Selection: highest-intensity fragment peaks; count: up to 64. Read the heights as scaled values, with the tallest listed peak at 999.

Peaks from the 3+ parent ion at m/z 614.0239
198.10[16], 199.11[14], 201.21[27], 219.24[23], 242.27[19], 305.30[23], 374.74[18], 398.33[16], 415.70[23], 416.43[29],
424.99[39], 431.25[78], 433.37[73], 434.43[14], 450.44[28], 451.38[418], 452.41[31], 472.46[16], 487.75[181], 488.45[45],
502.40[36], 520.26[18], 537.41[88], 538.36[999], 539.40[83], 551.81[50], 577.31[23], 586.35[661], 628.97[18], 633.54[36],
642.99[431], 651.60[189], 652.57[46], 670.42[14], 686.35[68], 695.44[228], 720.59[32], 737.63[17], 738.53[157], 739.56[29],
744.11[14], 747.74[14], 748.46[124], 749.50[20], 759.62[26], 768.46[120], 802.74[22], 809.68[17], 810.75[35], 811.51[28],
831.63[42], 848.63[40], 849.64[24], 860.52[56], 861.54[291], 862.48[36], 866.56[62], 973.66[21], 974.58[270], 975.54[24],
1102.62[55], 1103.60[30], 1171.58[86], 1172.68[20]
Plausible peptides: {"[iTRAQ8plex]-QGEELLQSLSK[iTRAQ8plex]": "99%"}
PTMs: an iTRAQ 8-plex tag on the N-terminus and an iTRAQ 8-plex tag on K11; Molecular formula: C66[13C]14H138N20[15N]2O26; Calculated monoisotopic mass: 1839.0563 Da; Mass error: -3.5 ppm; Backbone bonds with an ion: 7 of 10; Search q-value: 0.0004; Neutral mass: 1839.050 Da; Order not fixed by the main ion series: Q1-E4
What each peak is: b5(2+) = 431.25 | y1 = 451.38 | y1 13C = 452.41 | b6(2+) = 487.75 | y2 = 538.36 | y2 13C = 539.40 | b7(2+) = 551.81 | b8-18(2+) = 586.35 | y3-18 = 633.54 | b9-18(2+) = 642.99 | y3 = 651.60 | y3 13C = 652.57 | b10(2+) or y10-18(2+) = 695.44 | y4-18 = 720.59 | y4 = 738.53 | y4 13C = 739.56 | b4 = 748.46 | b4 13C = 749.50 | b5 = 861.54 | b5 13C = 862.48 | y5 = 866.56 | b6 = 974.58 | b6 13C = 975.54 | b7 = 1102.62 | b7 13C = 1103.60 | b8-18 = 1171.58

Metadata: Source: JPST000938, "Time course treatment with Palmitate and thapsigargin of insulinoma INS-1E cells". The sample was obtained from Rattus rattus. Digestion: trypsin. Acquired on LTQ Orbitrap Velos with CID. Fragment tolerance: 0.5 m/z.